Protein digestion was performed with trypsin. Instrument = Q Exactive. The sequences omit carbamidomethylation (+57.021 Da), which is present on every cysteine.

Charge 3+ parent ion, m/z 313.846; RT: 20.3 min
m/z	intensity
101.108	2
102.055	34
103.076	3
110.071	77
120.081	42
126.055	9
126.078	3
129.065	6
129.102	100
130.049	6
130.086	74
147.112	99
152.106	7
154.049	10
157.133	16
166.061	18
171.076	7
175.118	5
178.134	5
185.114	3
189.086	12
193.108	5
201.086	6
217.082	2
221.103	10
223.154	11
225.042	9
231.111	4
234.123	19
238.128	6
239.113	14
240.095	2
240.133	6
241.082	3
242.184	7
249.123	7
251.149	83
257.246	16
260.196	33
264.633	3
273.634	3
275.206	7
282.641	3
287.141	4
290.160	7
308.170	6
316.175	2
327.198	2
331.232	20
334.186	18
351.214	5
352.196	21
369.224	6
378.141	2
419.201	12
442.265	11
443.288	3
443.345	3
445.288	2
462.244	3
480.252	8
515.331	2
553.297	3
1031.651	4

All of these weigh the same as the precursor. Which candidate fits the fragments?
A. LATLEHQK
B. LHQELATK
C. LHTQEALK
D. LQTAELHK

Answer: C
Count the b and y ions that match: 1 for A, 3 for B, 7 for C and 1 for D.

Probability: 0.99
Fragment ions:
- y(1)+, 147.112
- y(2)+, 260.196
- y(3)+, 331.232
- b(2)+, 251.149
- b(2)++, 126.078
- b(3)+, 352.196
- b(4)+, 480.252
- y(1)-H2O+, 129.102
- y(1)-NH3+, 130.086
- y(2)-H2O+, 242.184
- y(4)-H2O+, 442.265
- b(3)-H2O+, 334.186
- b(4)-H2O+, 462.244
- a(2)+, 223.154
- precursor-NH3+++, 308.170
- internal EA, 201.086
- internal HT-H2O, 221.103
- internal HT, 239.113
- Imm-K, 101.108
- Imm-E, 102.055
- Imm-H, 110.071